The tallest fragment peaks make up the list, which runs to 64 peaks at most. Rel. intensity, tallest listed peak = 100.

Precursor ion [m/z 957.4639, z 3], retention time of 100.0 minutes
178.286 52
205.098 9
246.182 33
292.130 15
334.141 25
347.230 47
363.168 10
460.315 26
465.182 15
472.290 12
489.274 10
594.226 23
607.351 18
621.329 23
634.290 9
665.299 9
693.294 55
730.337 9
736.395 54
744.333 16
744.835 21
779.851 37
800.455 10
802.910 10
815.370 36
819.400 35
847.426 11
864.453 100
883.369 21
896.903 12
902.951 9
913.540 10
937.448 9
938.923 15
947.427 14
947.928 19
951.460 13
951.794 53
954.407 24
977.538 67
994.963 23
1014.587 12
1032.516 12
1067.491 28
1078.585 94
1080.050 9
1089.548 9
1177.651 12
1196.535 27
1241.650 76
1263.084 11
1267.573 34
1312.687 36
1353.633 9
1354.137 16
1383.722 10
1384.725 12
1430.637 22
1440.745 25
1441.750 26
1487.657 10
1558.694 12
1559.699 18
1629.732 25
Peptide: FGEMEVW[Trp->Kynurenin]ALEAYGAAYTLQEM[Oxidation]LTVK 90%
Elemental formula: C130H196N28O41S2 | Theoretical neutral mass: 2869.3554 Da | Protein: DNA-directed RNA polymerase subunit beta (rpoB, P0A8V4) | Organism: Escherichia coli | Residues the ladder does not order: F1-G2, V24-K25
Peak annotations: 205.098 [b2+], 246.182 [y2+], 292.130 [int(AYG)], 334.141 [b3+], 347.230 [y3+], 363.168 [int(AYGA)], 460.315 [y4+], 465.182 [b4+], 489.274 [y8++], 594.226 [b5+], 607.351 [y5+], 621.329 [y10++], 665.299 [a6+], 693.294 [b6+], 736.395 [y6+], 800.455 [y7-CH4SO+], 847.426 [y7-NH3+], 864.453 [y7+], 883.369 [b7+], 913.540 [y8-CH4SO+], 951.460 [p-H2O+++], 951.794 [p-NH3+++], 954.407 [b8+], 977.538 [y8+], 1014.587 [y9-CH4SO+], 1067.491 [b9+], 1078.585 [y9+], 1089.548 [y19++], 1177.651 [y10-CH4SO+], 1196.535 [b10+], 1241.650 [y10+], 1267.573 [b11+], 1312.687 [y11+], 1353.633 [y24-NH3++], 1354.137 [y24-NH3++ isotope], 1383.722 [y12+], 1384.725 [y12+ isotope], 1430.637 [b12+], 1440.745 [y13+], 1441.750 [y13+ isotope], 1487.657 [b13+], 1558.694 [b14+], 1559.699 [b14+ isotope], 1629.732 [b15+]

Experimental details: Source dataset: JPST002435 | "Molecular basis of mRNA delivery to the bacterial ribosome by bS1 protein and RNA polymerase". Derived from Escherichia coli. Recorded for this sample: fraction: peptide SEC fraction 7. Cleavage enzyme: trypsin. Recorded with HCD fragmentation (instrument: Orbitrap Fusion Lumos).